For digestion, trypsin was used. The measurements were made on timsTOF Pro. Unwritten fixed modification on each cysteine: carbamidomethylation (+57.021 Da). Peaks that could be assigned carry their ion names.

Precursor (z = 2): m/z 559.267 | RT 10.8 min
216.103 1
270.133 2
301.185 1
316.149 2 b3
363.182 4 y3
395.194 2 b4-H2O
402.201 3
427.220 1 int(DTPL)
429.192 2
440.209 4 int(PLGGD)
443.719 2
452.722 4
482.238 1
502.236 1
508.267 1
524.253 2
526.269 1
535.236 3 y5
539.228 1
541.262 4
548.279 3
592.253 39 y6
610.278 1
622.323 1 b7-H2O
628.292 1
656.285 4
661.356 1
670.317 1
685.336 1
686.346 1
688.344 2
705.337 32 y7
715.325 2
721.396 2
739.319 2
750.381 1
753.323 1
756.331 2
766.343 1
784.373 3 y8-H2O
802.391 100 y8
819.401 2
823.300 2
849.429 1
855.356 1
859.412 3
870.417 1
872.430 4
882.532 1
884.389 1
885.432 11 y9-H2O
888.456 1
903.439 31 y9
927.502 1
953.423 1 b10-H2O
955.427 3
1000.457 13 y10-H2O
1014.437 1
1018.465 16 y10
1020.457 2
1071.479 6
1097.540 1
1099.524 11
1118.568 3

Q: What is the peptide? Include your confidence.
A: {"VDTPLGGDSEK": "99%"}